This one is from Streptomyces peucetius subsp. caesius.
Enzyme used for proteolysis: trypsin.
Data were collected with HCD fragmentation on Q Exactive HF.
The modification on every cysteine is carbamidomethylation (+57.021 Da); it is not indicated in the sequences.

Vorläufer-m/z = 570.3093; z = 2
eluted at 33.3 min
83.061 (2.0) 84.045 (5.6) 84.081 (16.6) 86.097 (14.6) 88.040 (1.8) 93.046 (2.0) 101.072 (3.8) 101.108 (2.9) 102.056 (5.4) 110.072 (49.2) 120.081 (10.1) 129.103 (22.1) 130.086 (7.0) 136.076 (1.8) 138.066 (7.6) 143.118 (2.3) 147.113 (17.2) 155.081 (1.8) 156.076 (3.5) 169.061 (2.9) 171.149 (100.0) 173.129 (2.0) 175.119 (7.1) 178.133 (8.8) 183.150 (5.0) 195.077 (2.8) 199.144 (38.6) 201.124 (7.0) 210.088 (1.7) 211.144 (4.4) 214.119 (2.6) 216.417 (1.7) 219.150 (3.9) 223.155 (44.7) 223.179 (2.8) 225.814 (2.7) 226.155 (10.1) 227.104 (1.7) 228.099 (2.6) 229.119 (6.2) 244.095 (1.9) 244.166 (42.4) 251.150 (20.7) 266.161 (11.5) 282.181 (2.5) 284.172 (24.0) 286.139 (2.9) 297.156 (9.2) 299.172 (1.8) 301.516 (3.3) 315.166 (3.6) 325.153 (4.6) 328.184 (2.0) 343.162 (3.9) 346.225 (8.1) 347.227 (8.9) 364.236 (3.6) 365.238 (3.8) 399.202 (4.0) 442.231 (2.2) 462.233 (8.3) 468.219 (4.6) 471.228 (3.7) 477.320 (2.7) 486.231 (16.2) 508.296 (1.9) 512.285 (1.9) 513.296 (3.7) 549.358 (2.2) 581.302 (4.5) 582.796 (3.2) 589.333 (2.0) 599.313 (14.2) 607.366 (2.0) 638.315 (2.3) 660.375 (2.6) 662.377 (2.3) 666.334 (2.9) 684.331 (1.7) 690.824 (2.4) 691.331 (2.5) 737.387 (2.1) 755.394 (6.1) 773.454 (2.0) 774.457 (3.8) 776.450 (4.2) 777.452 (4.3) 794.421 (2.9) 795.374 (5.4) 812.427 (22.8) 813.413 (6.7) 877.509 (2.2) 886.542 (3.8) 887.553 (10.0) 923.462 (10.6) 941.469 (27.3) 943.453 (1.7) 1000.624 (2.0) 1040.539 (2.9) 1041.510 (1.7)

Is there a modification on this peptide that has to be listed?
No reportable modification.

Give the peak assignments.
ion	m/z
y1	147.113
y2	284.172
y3	399.202
y4	486.231
y5	599.313
y8	812.427
y9	941.469
y10	1040.539
b2	199.144
b3	328.184
b5	442.231
y1-H2O	129.103
y1-NH3	130.086
y2-H2O	266.161
y4-H2O	468.219
y5-H2O	581.302
y7-H2O	737.387
y8-H2O	794.421
y9-H2O	923.462
y9-H2O++	462.233
a2	171.149
internal IS-CO	173.129
internal IS	201.124
internal GGV	214.119
internal VE	229.119
internal EGG	244.095
internal VEG	286.139
internal VEGG	343.162
E-H2O immonium	84.045
K-NH3 immonium	84.081
L/I immonium	86.097
D immonium	88.040
K immonium	101.108
E immonium	102.056
H immonium	110.072

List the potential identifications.
VVEGGVISDHK
P(correct): 99%

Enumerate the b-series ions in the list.
b2, b3 and b5.

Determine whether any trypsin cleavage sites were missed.
None.

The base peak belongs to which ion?
The peak at m/z 171.149 belongs to a2, i.e. the first 2 residues (VV), charge 1+, minus CO.

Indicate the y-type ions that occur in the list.
y1, y2, y3, y4, y5, y8, y9 and y10.